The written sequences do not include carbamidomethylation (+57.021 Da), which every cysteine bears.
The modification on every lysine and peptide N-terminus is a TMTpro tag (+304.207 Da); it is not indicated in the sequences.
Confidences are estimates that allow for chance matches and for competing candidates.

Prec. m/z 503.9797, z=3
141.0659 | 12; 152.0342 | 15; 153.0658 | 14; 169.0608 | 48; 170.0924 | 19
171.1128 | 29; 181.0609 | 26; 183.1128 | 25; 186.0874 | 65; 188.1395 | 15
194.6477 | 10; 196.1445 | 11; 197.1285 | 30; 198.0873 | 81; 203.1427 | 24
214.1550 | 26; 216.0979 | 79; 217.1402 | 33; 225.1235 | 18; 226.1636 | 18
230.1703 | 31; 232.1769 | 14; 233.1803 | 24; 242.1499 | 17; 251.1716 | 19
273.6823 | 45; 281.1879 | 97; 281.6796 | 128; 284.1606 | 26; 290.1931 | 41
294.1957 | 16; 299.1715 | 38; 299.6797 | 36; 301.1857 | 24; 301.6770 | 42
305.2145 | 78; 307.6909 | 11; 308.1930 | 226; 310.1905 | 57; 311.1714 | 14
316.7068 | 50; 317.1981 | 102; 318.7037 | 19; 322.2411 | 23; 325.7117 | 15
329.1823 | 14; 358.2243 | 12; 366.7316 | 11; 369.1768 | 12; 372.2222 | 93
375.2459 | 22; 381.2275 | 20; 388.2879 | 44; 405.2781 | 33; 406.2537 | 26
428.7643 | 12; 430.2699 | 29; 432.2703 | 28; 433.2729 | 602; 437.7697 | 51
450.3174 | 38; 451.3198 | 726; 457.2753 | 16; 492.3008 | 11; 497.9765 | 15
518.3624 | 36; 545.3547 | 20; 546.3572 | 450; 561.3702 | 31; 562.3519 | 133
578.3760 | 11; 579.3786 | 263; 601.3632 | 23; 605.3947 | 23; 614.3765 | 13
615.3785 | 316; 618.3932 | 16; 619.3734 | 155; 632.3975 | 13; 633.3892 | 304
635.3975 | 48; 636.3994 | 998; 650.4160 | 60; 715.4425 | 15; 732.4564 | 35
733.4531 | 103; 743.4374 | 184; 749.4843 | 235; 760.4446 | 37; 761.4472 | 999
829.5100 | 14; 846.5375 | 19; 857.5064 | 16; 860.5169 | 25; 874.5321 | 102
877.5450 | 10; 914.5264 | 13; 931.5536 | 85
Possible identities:
  QLSQLGQK (0.99)
Modifications: only the fixed ones
Formula: C54[13C]14H118N14[15N]4O19
Calculated mass: 1508.9172 Da
Precursor error: +0.1 ppm
Intensity explained: 79%
Cleavages seen: 7 of 7
Source protein: Sec1 family domain-containing protein 1 (Scfd1, Q8BRF7)
Residues: 632-639
Neutral mass: 1508.917 Da
Ions assigned: 451.3198 = y1+ | 226.1636 = y1++ | 579.3786 = y2+ | 290.1931 = y2++ | 636.3994 = y3+ | 318.7037 = y3++ | 749.4843 = y4+ | 375.2459 = y4++ | 877.5450 = y5+ | 433.2729 = b1+ | 546.3572 = b2+ | 633.3892 = b3+ | 761.4472 = b4+ | 874.5321 = b5+ | 931.5536 = b6+ | 561.3702 = y2-H2O+ | 562.3519 = y2-NH3+ | 281.6796 = y2-NH3++ | 618.3932 = y3-H2O+ | 619.3734 = y3-NH3+ | 310.1905 = y3-NH3++ | 732.4564 = y4-NH3+ | 366.7316 = y4-NH3++ | 860.5169 = y5-NH3+ | 615.3785 = b3-H2O+ | 743.4374 = b4-H2O+ | 857.5064 = b5-NH3+ | 914.5264 = b6-NH3+ | 405.2781 = a1+ | 518.3624 = a2+ | 605.3947 = a3+ | 733.4531 = a4+ | 846.5375 = a5+ | 497.9765 = p-H2O+++ | 171.1128 = int(LG) | 186.0874 = int(GQ) | 198.0873 = int(SQ-H2O) | 214.1550 = int(QL-CO) | 216.0979 = int(SQ) | 242.1499 = int(QL) | 299.1715 = int(QLG) | 311.1714 = int(LSQ-H2O) | 329.1823 = int(LSQ) | 305.2145 = tag ion

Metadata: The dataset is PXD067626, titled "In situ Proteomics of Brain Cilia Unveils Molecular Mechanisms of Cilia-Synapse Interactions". Species sampled: Mus musculus. Sample conditions: extract: streptavidin-enriched biotinylated proteins; fraction: fraction 9. The enzyme used for digestion was trypsin. For these spectra the fragmentation method was HCD.